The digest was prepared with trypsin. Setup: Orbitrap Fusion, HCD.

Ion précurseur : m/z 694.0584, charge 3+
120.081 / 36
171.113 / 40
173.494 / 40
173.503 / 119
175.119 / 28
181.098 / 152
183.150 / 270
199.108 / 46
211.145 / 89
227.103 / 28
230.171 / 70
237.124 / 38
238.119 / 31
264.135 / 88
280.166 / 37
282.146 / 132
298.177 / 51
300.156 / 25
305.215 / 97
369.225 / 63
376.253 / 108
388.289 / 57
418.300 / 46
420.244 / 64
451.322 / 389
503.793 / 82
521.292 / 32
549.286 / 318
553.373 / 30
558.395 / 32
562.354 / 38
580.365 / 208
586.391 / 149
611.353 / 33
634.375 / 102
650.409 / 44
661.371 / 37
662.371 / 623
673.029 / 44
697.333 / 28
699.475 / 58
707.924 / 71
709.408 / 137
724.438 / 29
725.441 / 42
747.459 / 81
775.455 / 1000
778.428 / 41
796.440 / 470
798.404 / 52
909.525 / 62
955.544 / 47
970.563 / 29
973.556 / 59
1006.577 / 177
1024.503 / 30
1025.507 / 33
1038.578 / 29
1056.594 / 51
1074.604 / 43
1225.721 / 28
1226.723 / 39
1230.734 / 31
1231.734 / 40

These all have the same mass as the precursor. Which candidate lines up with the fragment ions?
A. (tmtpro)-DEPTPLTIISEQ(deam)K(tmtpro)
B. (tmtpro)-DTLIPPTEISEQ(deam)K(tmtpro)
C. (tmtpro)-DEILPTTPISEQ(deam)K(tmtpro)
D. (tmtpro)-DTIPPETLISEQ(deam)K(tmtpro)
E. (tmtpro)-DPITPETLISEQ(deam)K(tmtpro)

C
Number of matched b and y ions: 7 for A, 10 for B, 13 for C, 8 for D and 6 for E.

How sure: 0.99
Fragment annotation:
y1	451.322
y2	580.365
y3	709.408
y4	796.440
y5	909.525
y6	1006.577
y6++	503.793
b1	420.244
b2	549.286
b3	662.371
b4	775.455
b6	973.556
b7	1074.604
y2-H2O	562.354
y4-H2O	778.428
b6-H2O	955.544
b7-H2O	1056.594
a2	521.292
a3	634.375
a4	747.459
int PT-CO	171.113
int PT-H2O	181.098
int LP-CO	183.150
int PT	199.108
int LP	211.145
int PIS-H2O	280.166
int PTT-H2O	282.146
int PIS	298.177
int PTT	300.156
whole tag	305.215